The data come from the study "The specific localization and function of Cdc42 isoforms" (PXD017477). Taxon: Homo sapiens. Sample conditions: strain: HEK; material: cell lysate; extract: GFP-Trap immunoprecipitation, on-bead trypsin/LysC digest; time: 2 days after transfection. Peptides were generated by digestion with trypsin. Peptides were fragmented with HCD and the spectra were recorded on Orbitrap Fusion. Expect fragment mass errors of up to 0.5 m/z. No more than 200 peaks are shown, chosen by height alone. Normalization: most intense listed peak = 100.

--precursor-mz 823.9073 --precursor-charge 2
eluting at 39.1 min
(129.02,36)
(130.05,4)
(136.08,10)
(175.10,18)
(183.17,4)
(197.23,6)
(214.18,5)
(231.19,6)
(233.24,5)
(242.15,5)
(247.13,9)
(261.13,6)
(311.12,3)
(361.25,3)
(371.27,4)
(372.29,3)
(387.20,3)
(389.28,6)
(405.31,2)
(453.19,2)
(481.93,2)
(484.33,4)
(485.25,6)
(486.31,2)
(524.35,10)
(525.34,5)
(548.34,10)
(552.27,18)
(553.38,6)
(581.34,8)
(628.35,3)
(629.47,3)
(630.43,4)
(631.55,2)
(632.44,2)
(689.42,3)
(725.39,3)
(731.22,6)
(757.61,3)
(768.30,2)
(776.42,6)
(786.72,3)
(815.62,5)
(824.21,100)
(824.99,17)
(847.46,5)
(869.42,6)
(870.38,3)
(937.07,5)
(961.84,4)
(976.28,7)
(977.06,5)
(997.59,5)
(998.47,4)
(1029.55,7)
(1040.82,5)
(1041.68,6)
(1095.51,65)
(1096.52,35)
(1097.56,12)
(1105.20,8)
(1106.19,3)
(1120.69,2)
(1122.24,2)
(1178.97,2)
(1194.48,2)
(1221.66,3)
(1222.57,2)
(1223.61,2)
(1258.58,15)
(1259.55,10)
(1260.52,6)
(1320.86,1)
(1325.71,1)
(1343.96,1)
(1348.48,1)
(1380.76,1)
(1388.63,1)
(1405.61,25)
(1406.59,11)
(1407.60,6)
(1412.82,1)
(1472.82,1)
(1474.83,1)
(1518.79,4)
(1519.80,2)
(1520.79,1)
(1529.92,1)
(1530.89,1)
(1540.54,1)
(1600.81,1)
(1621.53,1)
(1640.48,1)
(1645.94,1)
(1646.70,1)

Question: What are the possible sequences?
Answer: KIFYPETTDVYDR 99%

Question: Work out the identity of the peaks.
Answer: immonium Y 136.08, y1 175.10, a2 214.18, b2 242.15, a3 361.25, b3-H2O 371.27, b3 389.28, y3 453.19, a4 524.35, y9²⁺ or b9²⁺ 548.34, y4 or b4 552.27, b5-NH3 632.44, y6 768.30, y7 869.42, y7 13C 870.38, y9 1095.51, y9 13C 1096.52, b10 1194.48, y10 1258.58, y10 13C 1259.55, y11-NH3 1388.63, y11 1405.61, y11 13C 1406.59, y12 1518.79, y12 13C 1519.80

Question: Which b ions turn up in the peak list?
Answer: b2, b3 and b10.

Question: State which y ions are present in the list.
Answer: y1, y3, y6, y7, y9, y10, y11 and y12.